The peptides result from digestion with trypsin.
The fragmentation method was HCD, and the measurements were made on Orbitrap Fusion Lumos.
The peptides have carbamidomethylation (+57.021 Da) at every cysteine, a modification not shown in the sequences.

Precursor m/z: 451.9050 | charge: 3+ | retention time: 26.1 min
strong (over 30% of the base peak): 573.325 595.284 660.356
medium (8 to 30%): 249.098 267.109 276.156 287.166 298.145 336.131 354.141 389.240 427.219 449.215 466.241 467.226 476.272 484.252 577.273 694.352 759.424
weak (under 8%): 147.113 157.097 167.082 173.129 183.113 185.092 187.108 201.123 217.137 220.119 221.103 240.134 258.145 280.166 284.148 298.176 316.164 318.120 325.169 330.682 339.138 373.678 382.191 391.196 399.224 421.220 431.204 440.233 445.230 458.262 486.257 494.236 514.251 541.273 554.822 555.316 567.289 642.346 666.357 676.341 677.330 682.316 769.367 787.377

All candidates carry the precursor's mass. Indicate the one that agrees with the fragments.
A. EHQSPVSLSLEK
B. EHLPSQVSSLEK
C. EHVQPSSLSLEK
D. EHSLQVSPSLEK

It is D, EHSLQVSPSLEK.

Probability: 99%
Peak annotations:
147.113,y1
157.097,SP-28 internal
167.082,SP-18 internal
173.129,SL-28 internal
183.113,SL-18 internal
185.092,SP internal
187.108,VS internal
201.123,SL internal
249.098,b2-18
258.145,y2-18
267.109,b2
276.156,y2
280.166,PSL-18 internal
287.166,y5^2+
298.145,b5^2+
298.176,PSL internal
330.682,y6^2+
336.131,b3-18
354.141,b3
382.191,b7-18^2+
389.240,y3
391.196,b7^2+
427.219,PSLE internal
431.204,b8-17^2+
449.215,b4-18
458.262,y4-18
466.241,HSLQ internal
467.226,b4
476.272,y4
555.316,y5-18
567.289,a5
573.325,y5
577.273,b5-18
595.284,b5
642.346,y6-18
660.356,y6
666.357,a6
676.341,b6-18
677.330,b6-17
694.352,b6
759.424,y7